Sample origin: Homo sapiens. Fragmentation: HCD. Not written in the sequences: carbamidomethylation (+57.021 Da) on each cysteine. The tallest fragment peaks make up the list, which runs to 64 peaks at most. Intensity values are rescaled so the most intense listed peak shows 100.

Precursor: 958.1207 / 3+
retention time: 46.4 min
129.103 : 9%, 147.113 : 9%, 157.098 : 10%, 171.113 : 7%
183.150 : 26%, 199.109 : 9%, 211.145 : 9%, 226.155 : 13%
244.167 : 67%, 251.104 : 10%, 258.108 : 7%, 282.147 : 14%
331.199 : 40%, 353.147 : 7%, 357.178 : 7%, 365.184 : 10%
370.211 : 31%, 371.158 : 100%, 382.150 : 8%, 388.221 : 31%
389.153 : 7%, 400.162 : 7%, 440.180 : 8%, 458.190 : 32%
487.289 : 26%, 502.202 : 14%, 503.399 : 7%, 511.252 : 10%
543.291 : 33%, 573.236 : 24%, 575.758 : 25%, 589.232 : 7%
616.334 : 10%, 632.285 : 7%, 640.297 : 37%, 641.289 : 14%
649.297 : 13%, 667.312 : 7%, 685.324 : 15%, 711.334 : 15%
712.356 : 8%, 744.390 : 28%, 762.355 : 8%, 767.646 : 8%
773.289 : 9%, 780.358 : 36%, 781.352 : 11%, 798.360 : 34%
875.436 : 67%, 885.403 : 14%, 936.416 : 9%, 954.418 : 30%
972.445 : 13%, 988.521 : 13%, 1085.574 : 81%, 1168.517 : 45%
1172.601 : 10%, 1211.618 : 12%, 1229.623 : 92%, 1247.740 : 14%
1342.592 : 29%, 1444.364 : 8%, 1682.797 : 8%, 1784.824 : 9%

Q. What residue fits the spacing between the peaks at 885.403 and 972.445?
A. Gap: 87.042 | Match: serine (S) | Residue mass: 87.032

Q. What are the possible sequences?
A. SSPPSTQEASPTGDMAVGSPLMQEVGSPK
Confidence in the match: 99%
Competing matches: n/a

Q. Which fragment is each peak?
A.
PTGD internal: 371.158
y12: 1229.623
y10: 1085.574
y8: 875.436
y2: 244.167
y3: 331.199
PPSTQE internal: 640.297
y10++: 543.291
y4: 388.221
y4-H2O: 370.211
b10-H2O: 954.418
b14: 1342.592
y7: 744.390
y5: 487.289
PL-CO internal: 183.150
PTGDMA internal: 573.236
b7: 685.324
PTGDM internal: 502.202
b9: 885.403
SPP internal: 282.147
y2-H2O: 226.155
b10: 972.445
y9: 988.521
y12-H2O: 1211.618
y6: 616.334
y11: 1172.601
y3-H2O++: 157.098
PPSTQ internal: 511.252
PL internal: 211.145
PT internal: 199.109
y1-H2O: 129.103
y1: 147.113
AV internal: 171.113
QE internal: 258.108
b7-H2O: 667.312
QEV internal: 357.178
MQE internal: 389.153

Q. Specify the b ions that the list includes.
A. b7, b9, b10 and b14.

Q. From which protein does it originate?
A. TBC1 domain family member 25 (TBC1D25, Q3MII6), residues 563 to 591.

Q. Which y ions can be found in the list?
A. y1, y2, y3, y4, y5, y6, y7, y8, y9, y10, y11 and y12.